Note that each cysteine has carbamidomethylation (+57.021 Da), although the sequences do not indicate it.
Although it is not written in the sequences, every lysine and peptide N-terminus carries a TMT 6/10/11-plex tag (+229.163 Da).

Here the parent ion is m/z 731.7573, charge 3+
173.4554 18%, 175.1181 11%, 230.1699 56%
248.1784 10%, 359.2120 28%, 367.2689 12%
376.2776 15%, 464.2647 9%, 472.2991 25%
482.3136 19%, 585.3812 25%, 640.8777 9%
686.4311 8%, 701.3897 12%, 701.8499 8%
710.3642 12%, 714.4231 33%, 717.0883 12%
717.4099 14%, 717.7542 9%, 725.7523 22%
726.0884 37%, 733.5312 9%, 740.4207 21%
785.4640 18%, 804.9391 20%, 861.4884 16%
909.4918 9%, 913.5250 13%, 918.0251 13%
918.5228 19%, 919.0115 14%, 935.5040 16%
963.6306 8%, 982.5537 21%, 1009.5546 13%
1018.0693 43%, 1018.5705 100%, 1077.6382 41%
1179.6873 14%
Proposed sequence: ELIEAQTSETEKK, 99%
PTMs: only the fixed ones
Molecular formula: C87[13C]12H168N19[15N]3O32
Calculated mass: 2192.2509 Da
Precursor error: -0.4 ppm
Matched intensity: 55%
Organism: Arabidopsis thaliana
Neutral mass: 2192.250 Da
Ion assignments:
173.4554 18% <?>, 175.1181 11% <?>, 230.1699 56% <cleaved tag>
248.1784 10% <?>, 359.2120 28% <b1>, 367.2689 12% <y2++>
376.2776 15% <y1>, 464.2647 9% <?>, 472.2991 25% <b2>
482.3136 19% <y4++>, 585.3812 25% <b3>, 640.8777 9% <y7++>
686.4311 8% <a4>, 701.3897 12% <?>, 701.8499 8% <?>
710.3642 12% <?>, 714.4231 33% <b4>, 717.0883 12% <?>
717.4099 14% <?>, 717.7542 9% <?>, 725.7523 22% <parent-H2O+++>
726.0884 37% <parent-NH3+++>, 733.5312 9% <y2>, 740.4207 21% <y9++>
785.4640 18% <b5>, 804.9391 20% <y10++>, 861.4884 16% <y11++>
909.4918 9% <b12++>, 913.5250 13% <b6>, 918.0251 13% <y12++>
918.5228 19% <y12++ 13C>, 919.0115 14% <?>, 935.5040 16% <?>
963.6306 8% <y4>, 982.5537 21% <?>, 1009.5546 13% <?>
1018.0693 43% <?>, 1018.5705 100% <?>, 1077.6382 41% <?>
1179.6873 14% <y6>

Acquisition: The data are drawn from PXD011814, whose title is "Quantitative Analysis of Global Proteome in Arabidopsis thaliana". The sample was taken from Arabidopsis thaliana. Recorded for this sample: material: seedling. The protease here was trypsin. Spectra were recorded on Q Exactive using HCD fragmentation.